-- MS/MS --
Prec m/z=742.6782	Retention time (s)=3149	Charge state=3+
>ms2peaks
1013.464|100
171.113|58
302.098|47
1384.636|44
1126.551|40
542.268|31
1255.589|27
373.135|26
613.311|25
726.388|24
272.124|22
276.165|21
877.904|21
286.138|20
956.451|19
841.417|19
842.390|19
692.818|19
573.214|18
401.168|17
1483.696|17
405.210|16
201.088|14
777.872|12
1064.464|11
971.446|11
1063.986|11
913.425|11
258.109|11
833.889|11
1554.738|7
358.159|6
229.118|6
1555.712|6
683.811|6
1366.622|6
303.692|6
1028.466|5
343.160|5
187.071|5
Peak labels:
276.165,y2
405.210,y3
542.268,y4
613.311,y5
726.388,y6
841.417,y7
956.451,y8
1013.464,y9
1126.551,y10
1255.589,y11
1384.636,y12
692.818,y12^2
1483.696,y13
1554.738,y14
777.872,y14^2
877.904,y16^2
913.425,y17^2
1028.466,y19^2
1063.986,y20^2
171.113,b2
286.138,b3
401.168,b4
842.390,b9
971.446,b10
1366.622,y12-H2O
683.811,y12-H2O^2
833.889,y15-NH3^2
187.071,internal AD
201.088,internal AE
229.118,internal VE
258.109,internal DAA
272.124,internal AAE
302.098,internal ADD
343.160,internal AAEA
358.159,internal VEE
373.135,internal ADDA
Shortlist:
* VADDAAEAVEELGDDLAHETR [secure]
Modifications: none | Monoisotopic mass: 2225.0084 Da | Matched intensity: 95% | Protein match: Membrane spanning protein (RAM_02195, A0A9R0NQV5) | Species: Amycolatopsis mediterranei | Measured neutral mass: 2225.013 Da | Residues whose order the peaks leave open: A6-E7, T20-R21

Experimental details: The sample material stems from Amycolatopsis mediterranei S699. Sample conditions: material: cells. The sample was digested using trypsin. Spectra from Q Exactive.